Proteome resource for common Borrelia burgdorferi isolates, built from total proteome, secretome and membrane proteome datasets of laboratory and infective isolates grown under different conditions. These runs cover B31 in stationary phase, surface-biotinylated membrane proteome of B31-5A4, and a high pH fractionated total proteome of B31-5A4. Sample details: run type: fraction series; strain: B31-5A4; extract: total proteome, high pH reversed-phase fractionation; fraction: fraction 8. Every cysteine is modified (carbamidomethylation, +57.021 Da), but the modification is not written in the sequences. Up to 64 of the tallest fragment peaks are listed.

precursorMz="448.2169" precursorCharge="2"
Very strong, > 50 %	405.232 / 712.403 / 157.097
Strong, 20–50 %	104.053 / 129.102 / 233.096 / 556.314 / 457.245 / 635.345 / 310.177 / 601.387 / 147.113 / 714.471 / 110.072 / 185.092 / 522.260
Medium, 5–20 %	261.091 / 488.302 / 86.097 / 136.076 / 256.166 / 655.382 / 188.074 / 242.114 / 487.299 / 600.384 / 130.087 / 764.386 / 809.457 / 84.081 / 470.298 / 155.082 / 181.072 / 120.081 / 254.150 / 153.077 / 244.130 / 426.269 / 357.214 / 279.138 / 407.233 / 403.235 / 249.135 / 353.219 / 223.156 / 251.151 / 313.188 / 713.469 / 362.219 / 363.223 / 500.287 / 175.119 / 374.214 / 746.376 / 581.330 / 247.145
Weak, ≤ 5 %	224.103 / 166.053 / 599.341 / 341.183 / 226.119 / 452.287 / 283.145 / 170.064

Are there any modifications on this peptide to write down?
Yes. Present: oxidation on M7.

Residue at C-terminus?
It is methionine (M).

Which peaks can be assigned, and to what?
y1 +M(ox) 166.053
y2 +L 279.138
y3 +K 407.233
y4 +D 522.260
y5 +I 635.345
y6 +E 764.386
b2 +ME 261.091
y6-18 746.376
a2 233.096
imm(K-17) 84.081
imm(L/I) 86.097
imm(M) 104.053

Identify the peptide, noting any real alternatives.
MEIDKLM(ox) (very high)

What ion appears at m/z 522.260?
m/z 522.260, ion y4, the last 4 residues (DKLM), charge 1+.

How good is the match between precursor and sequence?
By calculation the m/z is 448.2168, which means an error of +0.2 ppm.

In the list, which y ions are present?
y1, y2, y3, y4, y5 and y6.